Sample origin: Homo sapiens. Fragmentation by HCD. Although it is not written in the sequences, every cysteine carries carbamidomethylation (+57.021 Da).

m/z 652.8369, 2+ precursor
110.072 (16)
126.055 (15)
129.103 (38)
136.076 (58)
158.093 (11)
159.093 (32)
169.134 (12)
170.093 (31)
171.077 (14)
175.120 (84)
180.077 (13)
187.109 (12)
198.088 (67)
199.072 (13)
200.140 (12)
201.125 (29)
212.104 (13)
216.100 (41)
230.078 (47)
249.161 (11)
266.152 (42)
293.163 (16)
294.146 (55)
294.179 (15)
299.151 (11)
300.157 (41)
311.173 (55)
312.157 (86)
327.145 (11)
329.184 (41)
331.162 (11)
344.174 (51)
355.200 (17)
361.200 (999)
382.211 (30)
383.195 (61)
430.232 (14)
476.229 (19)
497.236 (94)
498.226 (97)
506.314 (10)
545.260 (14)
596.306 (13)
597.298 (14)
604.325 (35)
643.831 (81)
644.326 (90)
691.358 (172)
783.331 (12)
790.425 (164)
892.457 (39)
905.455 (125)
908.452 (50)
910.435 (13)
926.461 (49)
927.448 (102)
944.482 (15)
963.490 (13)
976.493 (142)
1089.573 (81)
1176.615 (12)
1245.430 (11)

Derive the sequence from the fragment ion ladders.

With m/z 652.8369 and charge 2+, the precursor has a neutral mass of 1303.659 Da.

The y series goes from the C-terminus, and its starting value is water plus a proton (19.018):
y1 175.120: +156.102 = R
y2 361.200: +186.080 = W
y3 476.229: +115.029 = D
y4 604.325: +128.096 = K
y5 691.358: +87.033 = S
y6 790.425: +99.067 = V
y7 905.455: +115.030 = D
y8 976.493: +71.038 = A
y9 1089.573: +113.080 = L/I
y10 1176.615: +87.042 = S
Subtracting the last y ion from MH+: 128.05 = Q

Reading the b ions from the N-terminus, with a proton (1.007) as the start:
b2 216.100: +215.093 = a gap that fits N + T, or Q + S (order open)
b3 329.184: +113.084 = L/I
b? 944.482: +615.298 = a gap of unknown composition
Last b ion to MH+ minus water: 342.17 = a gap that fits R + W (order open)

The matched sequence, QSLADVSKDWR, has a theoretical mass of 1303.652 Da. Telling L from I takes more than these masses.

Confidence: high, 99%
Labelled peaks: 361.200 [y2], 691.358 [y5], 790.425 [y6], 976.493 [y8], 905.455 [y7], 927.448 [b9-17], 498.226 [b5-17], 497.236 [b5-18], 644.326 [p-17^2], 312.157 [b3-17], 175.120 [y1], 1089.573 [y9], 643.831 [p-18^2], 198.088 [b2-18], 383.195 [b4-17], 311.173 [b3-18], 344.174 [y2-17], 926.461 [b9-18], 329.184 [b3], 300.157 [internal-LAD], 216.100 [b2], 604.325 [y4], 159.093 [Imm-W], 382.211 [b4-18], 201.125 [internal-SL], 476.229 [y3], 944.482 [b9], 430.232 [internal-DVSK], 597.298 [b6-17], 199.072 [b2-17], 596.306 [b6-18], 187.109 [internal-VS], 1176.615 [y10], 158.093 [y1-17], 331.162 [internal-SKD]